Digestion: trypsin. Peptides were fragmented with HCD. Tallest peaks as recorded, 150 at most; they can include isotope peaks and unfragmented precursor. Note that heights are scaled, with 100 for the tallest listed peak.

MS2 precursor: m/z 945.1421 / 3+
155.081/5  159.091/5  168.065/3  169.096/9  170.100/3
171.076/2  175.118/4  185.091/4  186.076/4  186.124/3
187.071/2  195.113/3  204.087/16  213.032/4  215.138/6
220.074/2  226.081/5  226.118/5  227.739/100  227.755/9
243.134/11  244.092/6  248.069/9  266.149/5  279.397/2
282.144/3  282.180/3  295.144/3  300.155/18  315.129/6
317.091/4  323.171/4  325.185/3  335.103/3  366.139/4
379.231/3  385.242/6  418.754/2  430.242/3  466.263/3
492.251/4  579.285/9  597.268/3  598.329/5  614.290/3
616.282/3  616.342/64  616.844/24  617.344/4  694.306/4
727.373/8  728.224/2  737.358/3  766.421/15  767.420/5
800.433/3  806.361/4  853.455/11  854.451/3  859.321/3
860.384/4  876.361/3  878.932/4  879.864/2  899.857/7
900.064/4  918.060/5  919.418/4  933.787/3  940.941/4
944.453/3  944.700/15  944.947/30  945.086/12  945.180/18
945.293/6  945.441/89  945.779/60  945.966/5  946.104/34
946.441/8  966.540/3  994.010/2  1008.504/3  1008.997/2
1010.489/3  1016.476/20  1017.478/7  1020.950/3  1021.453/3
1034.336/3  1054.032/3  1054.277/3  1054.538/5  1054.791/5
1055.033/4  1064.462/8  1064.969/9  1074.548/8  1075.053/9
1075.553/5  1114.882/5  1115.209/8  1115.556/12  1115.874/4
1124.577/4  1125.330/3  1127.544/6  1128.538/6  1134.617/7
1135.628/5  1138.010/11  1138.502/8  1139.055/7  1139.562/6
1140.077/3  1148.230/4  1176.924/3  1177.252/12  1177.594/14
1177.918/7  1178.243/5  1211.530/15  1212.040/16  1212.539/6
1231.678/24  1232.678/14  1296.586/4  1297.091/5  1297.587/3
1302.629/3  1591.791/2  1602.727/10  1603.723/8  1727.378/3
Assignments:
ion	m/z
y1 +R	175.118
y4 +SPA	430.242
y6 +PA	598.329
y8 +PA	766.421
y9 +S	853.455
y10 +L	966.540
y12 +PA	1134.617
y13 +P	1231.678
y13^2	616.342
y23^2	1010.489
y24^2 +S	1054.032
b2 +QD	244.092
b3 +A	315.129
b5 +LW	614.290
b6 +I	727.373
b17	1602.727
b2-H2O	226.081
b5-NH3	597.268
int(PPA)	266.149
int(PAL)	282.180
int(DAL)	300.155
int(PPAL)	379.231
int(PPALS)	466.263
imm W	159.091
y13^2 iso1	616.844
y13^2 iso2	617.344
y8 iso1	767.420
y9 iso1	854.451
y24^2 iso1	1054.538
y24^2 iso2	1055.033
y12 iso1	1135.628
y13 iso1	1232.678
b17 iso1	1603.723
Rank 1: QDALWISTSSAGAGGAEPPALSPAPASPAR
Estimated confidence: probable
PTMs: none
Elemental formula: C123H193N35O42
Monoisotopic mass: 2832.4042 Da
Intensity explained: 25%
Observed mass: 2832.404 Da